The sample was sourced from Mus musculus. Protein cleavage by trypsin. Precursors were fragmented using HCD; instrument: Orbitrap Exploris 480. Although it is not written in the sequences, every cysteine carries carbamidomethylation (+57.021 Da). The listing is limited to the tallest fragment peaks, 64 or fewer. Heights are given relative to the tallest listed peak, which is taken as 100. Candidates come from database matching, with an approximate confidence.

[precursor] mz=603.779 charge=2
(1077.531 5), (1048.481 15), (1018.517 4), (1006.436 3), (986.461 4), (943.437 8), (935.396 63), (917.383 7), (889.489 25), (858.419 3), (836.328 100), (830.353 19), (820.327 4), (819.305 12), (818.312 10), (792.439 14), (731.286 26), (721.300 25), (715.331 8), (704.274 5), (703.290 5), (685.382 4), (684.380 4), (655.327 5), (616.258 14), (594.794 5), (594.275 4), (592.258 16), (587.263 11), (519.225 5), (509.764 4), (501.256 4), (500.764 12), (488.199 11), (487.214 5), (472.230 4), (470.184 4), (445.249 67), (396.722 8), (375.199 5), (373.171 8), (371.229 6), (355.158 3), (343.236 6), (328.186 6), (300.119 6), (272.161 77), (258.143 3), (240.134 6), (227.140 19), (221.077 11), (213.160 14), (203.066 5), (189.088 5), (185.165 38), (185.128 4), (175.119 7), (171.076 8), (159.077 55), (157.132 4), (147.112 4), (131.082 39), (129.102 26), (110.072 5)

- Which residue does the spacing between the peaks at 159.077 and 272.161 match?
  The difference is 113.084, which corresponds to leucine or isoleucine (L/I), residue mass 113.084.

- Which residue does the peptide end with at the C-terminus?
  Serine [S].

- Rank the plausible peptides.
  SALVDEKDQDS - very strong, 99%

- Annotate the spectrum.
  836.328 y7, 272.161 b3, 935.396 y8, 159.077 b2, 131.082 a2, 185.165 internal LV-CO, 721.300 y6, 592.258 y5, 1048.481 y9, 213.160 internal LV, 819.305 y7-NH3, 221.077 y2, 488.199 internal DEKD, 818.312 y7-H2O, 373.171 internal DEK, 917.383 y8-H2O, 371.229 b4, 328.186 internal LVD, 343.236 a4, 704.274 y6-NH3, 703.290 y6-H2O, 487.214 internal KDQD, 203.066 y2-H2O, 185.128 internal AL, 157.132 internal AL-CO, 858.419 b8

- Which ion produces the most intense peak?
  m/z 836.328, ion y7, the last 7 residues (DEKDQDS), charge 1+.

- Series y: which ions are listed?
  y2, y5, y6, y7, y8 and y9.